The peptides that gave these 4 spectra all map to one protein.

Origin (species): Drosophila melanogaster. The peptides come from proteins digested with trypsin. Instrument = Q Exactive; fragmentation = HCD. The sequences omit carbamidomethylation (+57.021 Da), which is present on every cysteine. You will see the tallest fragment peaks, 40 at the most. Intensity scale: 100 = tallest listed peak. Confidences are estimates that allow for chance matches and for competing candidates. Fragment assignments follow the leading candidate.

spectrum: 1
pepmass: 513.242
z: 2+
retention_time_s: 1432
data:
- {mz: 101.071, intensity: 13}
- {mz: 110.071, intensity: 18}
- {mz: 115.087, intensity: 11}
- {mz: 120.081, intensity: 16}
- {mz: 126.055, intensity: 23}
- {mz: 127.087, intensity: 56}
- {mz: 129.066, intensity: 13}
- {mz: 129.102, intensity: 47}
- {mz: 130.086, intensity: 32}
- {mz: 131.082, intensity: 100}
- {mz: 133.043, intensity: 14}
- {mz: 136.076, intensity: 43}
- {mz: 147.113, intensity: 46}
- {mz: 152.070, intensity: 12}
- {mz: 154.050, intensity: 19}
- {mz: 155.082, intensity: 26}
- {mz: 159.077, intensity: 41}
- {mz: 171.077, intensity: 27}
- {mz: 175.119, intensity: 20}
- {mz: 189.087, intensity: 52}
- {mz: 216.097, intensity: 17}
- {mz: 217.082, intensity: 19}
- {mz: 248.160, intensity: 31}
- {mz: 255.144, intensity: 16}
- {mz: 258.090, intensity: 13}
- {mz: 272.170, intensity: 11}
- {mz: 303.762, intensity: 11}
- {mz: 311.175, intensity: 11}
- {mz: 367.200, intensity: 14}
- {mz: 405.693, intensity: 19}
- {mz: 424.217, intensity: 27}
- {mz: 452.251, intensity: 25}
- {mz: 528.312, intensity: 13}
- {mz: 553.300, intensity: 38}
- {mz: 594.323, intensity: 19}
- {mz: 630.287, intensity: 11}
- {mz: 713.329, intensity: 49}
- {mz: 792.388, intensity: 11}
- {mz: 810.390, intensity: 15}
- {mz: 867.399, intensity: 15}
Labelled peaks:
- 147.11: y1 +K
- 248.16: y2 +T
- 452.25: y4 +GF
- 553.30: y5 +T
- 713.33: y6 +C
- 810.39: y7 +P
- 405.69: y7(2+)
- 867.40: y8 +G
- 159.08: b2 +SA
- 216.10: b3 +G
- 129.10: y1-18
- 130.09: y1-17
- 131.08: a2
- 101.07: internal-AG-28
- 127.09: internal-GP-28
- 129.07: internal-AG
- 155.08: internal-GP
- 258.09: internal-PC
- 120.08: immonium F
- 133.04: immonium C(cam)
Sequence: SAGPCTGFTK (confidence 90%)

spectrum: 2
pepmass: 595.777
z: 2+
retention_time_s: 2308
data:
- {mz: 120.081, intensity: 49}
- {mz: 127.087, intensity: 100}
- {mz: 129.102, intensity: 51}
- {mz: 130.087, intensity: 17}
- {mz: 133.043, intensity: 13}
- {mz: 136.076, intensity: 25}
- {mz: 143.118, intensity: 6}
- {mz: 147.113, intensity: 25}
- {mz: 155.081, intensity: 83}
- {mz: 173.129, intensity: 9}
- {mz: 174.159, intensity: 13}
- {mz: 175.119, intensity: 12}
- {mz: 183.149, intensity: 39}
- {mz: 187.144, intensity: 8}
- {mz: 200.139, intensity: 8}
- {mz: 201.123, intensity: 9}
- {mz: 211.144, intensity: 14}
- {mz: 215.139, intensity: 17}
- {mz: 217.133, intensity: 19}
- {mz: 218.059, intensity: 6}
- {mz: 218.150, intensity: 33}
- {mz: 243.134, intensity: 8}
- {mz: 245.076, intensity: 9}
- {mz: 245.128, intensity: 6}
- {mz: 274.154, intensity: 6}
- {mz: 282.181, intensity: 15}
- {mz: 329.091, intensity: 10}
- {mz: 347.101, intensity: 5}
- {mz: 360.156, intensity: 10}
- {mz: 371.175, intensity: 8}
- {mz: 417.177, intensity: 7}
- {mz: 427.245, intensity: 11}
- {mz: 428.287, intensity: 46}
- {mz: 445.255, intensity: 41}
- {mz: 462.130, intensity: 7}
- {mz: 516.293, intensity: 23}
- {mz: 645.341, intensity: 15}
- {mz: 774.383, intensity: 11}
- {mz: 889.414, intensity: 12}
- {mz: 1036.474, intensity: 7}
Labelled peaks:
- 147.11: y1 +K
- 218.15: y2 +A
- 428.29: y4 +PI
- 645.34: y6 +GC
- 774.38: y7 +E
- 889.41: y8 +D
- 1036.47: y9 +F
- 155.08: b2 +GP
- 417.18: b4 +FD
- 129.10: y1-18
- 130.09: y1-17
- 200.14: y2-18
- 201.12: y2-17
- 127.09: a2
- 274.15: a3
- 183.15: internal-PI-28
- 211.14: internal-PI
- 217.13: internal-PF-28
- 218.06: internal-GC
- 245.08: internal-DE
- 245.13: internal-PF
- 282.18: internal-PIA
- 329.09: internal-EGC-18
- 347.10: internal-EGC
- 360.16: internal-PFD
- 371.18: internal-CPI
- 462.13: internal-DEGC
- 120.08: immonium F
- 133.04: immonium C(cam)
Sequence: GPFDEGCPIAK (confidence 99%)

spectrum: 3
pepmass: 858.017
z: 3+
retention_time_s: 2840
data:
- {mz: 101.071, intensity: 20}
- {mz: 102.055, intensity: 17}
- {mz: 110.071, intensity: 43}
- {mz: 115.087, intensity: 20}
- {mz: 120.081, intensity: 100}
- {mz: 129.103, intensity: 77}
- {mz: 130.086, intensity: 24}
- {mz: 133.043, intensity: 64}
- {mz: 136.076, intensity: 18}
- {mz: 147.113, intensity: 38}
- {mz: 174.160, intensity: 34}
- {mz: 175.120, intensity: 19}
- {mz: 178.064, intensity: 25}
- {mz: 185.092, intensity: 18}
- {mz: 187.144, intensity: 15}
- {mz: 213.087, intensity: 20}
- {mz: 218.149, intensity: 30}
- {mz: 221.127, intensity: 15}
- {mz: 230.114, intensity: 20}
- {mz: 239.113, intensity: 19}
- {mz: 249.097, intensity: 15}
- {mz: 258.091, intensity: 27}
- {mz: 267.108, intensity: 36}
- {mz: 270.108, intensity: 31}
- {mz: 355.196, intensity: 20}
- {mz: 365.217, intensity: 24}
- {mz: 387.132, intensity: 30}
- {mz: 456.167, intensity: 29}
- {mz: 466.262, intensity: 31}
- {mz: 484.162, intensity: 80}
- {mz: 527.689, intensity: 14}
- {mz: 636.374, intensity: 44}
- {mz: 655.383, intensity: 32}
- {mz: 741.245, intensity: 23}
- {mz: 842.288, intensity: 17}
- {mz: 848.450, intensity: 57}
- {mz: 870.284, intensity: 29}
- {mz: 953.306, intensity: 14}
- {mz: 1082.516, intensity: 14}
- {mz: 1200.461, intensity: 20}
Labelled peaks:
- 147.11: y1 +K
- 218.15: y2 +A
- 365.22: y3 +F
- 466.26: y4 +T
- 636.37: y6 +GL
- 848.45: y8 +PD
- 267.11: b2 +HE
- 484.16: b4 +GC
- 741.25: b6 +PC
- 870.28: b7 +E
- 1200.46: b10 +TTQ
- 129.10: y1-18
- 130.09: y1-17
- 249.10: b2-18
- 953.31: b8-18
- 527.69: b9-18(2+)
- 239.11: a2
- 456.17: a4
- 842.29: a7
- 185.09: internal-PD-28
- 213.09: internal-PD
- 230.11: internal-TQ
- 258.09: internal-CP
- 270.11: internal-PDG
- 387.13: internal-PCE
- 101.07: immonium Q
- 102.06: immonium E
- 110.07: immonium H
- 120.08: immonium F
- 133.04: immonium C(cam)
Sequence: HEGCPCETTQFGCCPDGLTFAK (confidence 99%)

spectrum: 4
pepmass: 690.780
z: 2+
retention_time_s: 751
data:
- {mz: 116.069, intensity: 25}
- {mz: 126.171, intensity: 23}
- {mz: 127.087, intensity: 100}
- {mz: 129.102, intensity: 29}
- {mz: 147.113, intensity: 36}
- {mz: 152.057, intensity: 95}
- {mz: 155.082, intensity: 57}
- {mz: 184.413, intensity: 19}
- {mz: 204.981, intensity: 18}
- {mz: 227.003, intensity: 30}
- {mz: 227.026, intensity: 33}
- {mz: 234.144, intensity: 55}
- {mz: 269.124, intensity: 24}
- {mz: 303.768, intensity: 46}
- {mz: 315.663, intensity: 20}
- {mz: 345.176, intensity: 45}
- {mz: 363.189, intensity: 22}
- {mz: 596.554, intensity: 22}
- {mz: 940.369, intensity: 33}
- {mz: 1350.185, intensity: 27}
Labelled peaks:
- 147.11: y1 +K
- 234.14: y2 +S
- 363.19: y3 +E
- 155.08: b2 +GP
- 269.12: b3 +N
- 129.10: y1-18
- 345.18: y3-18
- 127.09: a2
Sequence: GPNGDGCTCVESK (confidence 99%)

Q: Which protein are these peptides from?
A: Papilin (Ppn, Q868Z9).